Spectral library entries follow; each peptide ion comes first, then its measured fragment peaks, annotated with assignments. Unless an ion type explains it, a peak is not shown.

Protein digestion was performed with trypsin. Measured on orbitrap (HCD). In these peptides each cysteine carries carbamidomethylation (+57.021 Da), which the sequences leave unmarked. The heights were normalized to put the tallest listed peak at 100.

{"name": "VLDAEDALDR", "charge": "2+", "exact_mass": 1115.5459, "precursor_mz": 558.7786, "peaks": [[175.119, 28, "y1"], [185.165, 76, "a2"], [187.072, 4, "internal DA"], [201.124, 6, "internal LD-CO"], [213.160, 20, "b2"], [229.118, 5, "internal LD"], [290.146, 9, "y2"], [328.188, 11, "b3"], [474.271, 14, "y4"], [589.293, 17, "y5"], [718.335, 21, "y6"], [789.375, 34, "y7"], [904.400, 100, "y8"], [1017.490, 18, "y9"]]}
Probability correct: 99%

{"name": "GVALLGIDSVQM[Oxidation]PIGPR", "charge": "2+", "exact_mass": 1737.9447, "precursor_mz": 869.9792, "peaks": [[129.102, 22, "a2"], [157.098, 16, "b2"], [159.112, 6, "internal SV-CO"], [169.098, 7, "internal SV-H2O"], [185.130, 8, "internal AL"], [187.107, 5, "internal SV"], [199.181, 9, "internal LL-CO"], [227.176, 8, "internal LL"], [228.135, 80, "b3"], [284.198, 5, "internal VAL"], [313.224, 23, "a4"], [329.194, 20, "y3"], [341.218, 58, "b4"], [355.234, 16, "internal ALLG"], [426.307, 24, "a5"], [454.305, 15, "b5"], [483.329, 14, "a6"], [511.325, 21, "b6"], [539.330, 40, "y5"], [606.399, 7, "b7-H2O"], [686.365, 17, "y6"], [814.431, 30, "y7"], [913.492, 14, "y8"], [1000.529, 31, "y9"], [1051.555, 46, "y10-CH4SO"], [1115.552, 70, "y10"], [1164.642, 14, "y11-CH4SO"], [1221.656, 70, "y12-CH4SO"], [1228.626, 17, "y11"], [1285.657, 100, "y12"], [1398.750, 33, "y13"]]}
Probability correct: 99%